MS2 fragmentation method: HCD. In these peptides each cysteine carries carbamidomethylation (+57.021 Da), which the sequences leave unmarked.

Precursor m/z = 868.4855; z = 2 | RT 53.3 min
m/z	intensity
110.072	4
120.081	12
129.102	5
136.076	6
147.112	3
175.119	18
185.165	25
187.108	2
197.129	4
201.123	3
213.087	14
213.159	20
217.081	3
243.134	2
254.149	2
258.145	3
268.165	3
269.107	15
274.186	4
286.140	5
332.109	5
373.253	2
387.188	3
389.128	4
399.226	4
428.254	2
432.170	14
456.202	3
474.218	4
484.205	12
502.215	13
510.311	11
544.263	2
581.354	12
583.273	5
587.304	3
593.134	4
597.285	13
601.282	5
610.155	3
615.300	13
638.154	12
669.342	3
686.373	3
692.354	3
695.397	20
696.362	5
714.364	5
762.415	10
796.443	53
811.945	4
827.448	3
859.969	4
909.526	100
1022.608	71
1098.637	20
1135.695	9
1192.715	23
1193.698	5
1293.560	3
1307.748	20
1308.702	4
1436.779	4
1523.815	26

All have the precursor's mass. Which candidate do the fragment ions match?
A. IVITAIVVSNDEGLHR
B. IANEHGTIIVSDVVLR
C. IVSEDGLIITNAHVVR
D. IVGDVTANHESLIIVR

C fits best. Matches (b and y ions) = 5 for A, 2 for B, 21 for C and 6 for D.

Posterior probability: 99%
Peak labels: 110.072 -> H immonium, 175.119 -> y1, 185.165 -> a2, 187.108 -> internal VS, 213.159 -> b2, 217.081 -> internal SE, 274.186 -> y2, 286.140 -> internal DGL, 332.109 -> internal SED, 373.253 -> y3, 389.128 -> internal SEDG, 399.226 -> internal DGLI, 510.311 -> y4, 544.263 -> b5, 581.354 -> y5, 583.273 -> b6-H2O, 601.282 -> b6, 686.373 -> a7, 695.397 -> y6, 696.362 -> b7-H2O, 714.364 -> b7, 762.415 -> y14 2+, 796.443 -> y7, 811.945 -> y15 2+, 827.448 -> b8, 859.969 -> precursor-NH3 2+, 909.526 -> y8, 1022.608 -> y9, 1135.695 -> y10, 1192.715 -> y11, 1307.748 -> y12, 1436.779 -> y13, 1523.815 -> y14